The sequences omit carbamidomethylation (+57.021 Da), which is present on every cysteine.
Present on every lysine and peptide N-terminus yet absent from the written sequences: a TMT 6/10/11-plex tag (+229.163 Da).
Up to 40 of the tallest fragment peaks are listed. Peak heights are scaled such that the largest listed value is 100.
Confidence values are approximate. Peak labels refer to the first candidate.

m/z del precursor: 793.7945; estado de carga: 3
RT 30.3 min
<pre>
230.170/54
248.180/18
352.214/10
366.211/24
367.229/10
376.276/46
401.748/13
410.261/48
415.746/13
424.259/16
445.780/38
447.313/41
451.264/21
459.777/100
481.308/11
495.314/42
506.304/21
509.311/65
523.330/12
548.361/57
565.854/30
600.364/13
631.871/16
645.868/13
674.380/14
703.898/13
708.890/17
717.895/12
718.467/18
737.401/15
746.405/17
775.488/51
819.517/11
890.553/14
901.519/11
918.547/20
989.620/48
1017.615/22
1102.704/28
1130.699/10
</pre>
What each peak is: cleaved tag 230.170; b4-NH3++ 366.211; b1 367.229; y1 376.276; b5-NH3++ 415.746; b5++ 424.259; y2 447.313; b6-NH3++ 451.264; b6++ 459.777; b2-NH3 506.304; b7++ 509.311; b2 523.330; y3 548.361; b8++ 565.854; b9++ 645.868; b10++ 674.380; b11-H2O++ 708.890; b11++ 717.895; y5 718.467; b12-H2O++ 737.401; b12++ 746.405; y6 775.488; a6 890.553; b6-NH3 901.519; b6 918.547; a7 989.620; b7 1017.615; a8 1102.704; b8 1130.699
Ranking:
- HRPQVAVICGSGLGGLTAK - near certain
Elemental formula: C98[13C]8H181N29[15N]2O28S
Calculated monoisotopic mass: 2378.3622 Da
Backbone bonds with an ion: 15 of 18
Observed mass: 2378.362 Da
Order taken from the database: P3-V5, G15-L16

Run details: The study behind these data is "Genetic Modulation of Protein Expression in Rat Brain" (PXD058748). The material is from Rattus norvegicus. The sample: material: whole brain. Proteins were subjected to digestion with trypsin. The measurements used Orbitrap Fusion as the mass spectrometer and HCD for fragmentation.